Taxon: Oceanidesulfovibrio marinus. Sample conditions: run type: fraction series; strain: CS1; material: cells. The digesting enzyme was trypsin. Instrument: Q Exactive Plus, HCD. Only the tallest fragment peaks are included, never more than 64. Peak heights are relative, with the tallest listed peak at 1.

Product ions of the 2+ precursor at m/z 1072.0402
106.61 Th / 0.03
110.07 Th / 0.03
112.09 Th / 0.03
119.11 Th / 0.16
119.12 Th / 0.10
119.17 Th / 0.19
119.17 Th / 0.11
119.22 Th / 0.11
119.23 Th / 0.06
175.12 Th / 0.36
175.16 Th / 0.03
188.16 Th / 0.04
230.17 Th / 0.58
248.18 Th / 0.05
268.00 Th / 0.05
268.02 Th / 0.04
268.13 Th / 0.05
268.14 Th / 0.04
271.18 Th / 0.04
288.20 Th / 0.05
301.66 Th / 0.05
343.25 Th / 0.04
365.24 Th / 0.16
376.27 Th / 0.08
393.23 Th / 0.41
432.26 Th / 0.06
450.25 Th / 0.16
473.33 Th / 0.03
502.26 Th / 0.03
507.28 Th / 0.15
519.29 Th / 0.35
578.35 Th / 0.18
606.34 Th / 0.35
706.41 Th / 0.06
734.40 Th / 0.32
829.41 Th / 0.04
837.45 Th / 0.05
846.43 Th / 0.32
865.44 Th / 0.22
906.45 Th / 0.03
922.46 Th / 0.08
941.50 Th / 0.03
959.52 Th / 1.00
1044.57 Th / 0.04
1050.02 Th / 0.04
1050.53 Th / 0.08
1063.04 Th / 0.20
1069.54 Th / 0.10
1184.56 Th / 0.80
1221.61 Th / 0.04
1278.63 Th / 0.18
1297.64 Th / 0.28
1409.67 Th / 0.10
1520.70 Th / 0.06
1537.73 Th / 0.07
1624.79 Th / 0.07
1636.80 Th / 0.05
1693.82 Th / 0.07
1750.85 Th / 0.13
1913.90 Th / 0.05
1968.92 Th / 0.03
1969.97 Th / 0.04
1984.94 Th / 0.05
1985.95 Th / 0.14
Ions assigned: 175.12: y1 | 288.20: y2 | 432.26: y4 | 519.29: y5 | 846.43: y8 | 959.52: y9 | 1221.61: y11 | 1278.63: y12 | 1409.67: y13 | 1537.73: y14 | 1636.80: y15 | 1693.82: y16 | 1750.85: y17 | 393.23: b1 | 450.25: b2 | 507.28: b3 | 606.34: b4 | 734.40: b5 | 865.44: b6 | 922.46: b7 | 1069.54: b8 | 1184.56: b9 | 1297.64: b10 | 1624.79: b13 | 271.18: y2-17 | 502.26: y5-17 | 829.41: y8-17 | 941.50: y9-18 | 1520.70: y14-17 | 365.24: a1 | 578.35: a4 | 706.41: a5 | 837.45: a6 | 1063.04: prec-18^2 | 112.09: immonium R-17 | 230.17: intact tag
Peptide call: [+229.1629]-YGGVQMGFDLPTESGSLR
P(correct): 99%
Molecular formula: C91[13C]4H148N23[15N]O30S; Mass error: +1.9 ppm; Matched intensity: 80%; Cleavages seen: 14 of 17; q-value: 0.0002; Species: Oceanidesulfovibrio marinus; Measured neutral mass: 2142.066 Da; Residues the ladder does not order: P11-E13, G15-S16